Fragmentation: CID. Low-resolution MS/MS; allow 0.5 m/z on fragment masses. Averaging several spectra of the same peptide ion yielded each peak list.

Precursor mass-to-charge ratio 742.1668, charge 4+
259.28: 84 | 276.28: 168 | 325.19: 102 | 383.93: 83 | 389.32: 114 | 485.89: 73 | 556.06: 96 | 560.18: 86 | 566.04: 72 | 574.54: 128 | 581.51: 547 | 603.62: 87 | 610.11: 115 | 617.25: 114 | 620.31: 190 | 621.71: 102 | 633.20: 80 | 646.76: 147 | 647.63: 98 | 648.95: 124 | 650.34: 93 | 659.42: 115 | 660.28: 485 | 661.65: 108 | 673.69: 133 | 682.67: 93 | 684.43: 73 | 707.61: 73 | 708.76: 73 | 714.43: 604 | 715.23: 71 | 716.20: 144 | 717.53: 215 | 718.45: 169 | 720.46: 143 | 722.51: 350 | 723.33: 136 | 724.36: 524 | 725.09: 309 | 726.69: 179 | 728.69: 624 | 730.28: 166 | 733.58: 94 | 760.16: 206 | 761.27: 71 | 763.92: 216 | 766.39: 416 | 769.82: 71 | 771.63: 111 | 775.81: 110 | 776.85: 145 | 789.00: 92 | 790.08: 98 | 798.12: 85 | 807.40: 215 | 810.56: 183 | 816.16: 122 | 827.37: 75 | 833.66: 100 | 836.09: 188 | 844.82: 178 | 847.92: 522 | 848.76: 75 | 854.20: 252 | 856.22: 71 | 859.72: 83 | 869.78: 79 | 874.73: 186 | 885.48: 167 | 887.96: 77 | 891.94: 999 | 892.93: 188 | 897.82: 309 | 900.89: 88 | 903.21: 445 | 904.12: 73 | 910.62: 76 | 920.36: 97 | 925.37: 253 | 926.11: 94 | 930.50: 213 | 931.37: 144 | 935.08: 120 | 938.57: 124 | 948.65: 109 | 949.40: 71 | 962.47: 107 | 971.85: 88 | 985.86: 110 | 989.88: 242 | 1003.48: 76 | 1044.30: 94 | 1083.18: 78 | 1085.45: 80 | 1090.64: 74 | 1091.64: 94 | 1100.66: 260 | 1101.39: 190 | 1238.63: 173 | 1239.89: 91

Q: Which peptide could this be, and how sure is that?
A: [iTRAQ8plex]-FQSVPVQAGQTPPLLQYFGTLLTR
Match confidence: very high, 99%

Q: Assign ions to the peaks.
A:
y2	276.28
y3	389.32
y6	660.28
y7	807.40
y8++	485.89
y13++	760.16
y14++	810.56
y15++	874.73
y16++	903.21
y17++	938.57
y20++	1100.66
b4	766.39
b6	962.47
b7	1090.64
b8++	581.51
b11++	724.36

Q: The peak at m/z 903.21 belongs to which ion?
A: m/z 903.21 = y16++; the last 16 residues (GQTPPLLQYFGTLLTR), charge 2+.

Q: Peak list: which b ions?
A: b4, b6, b7, b8 and b11.

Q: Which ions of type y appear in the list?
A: y2, y3, y6, y7, y8, y13, y14, y15, y16, y17 and y20.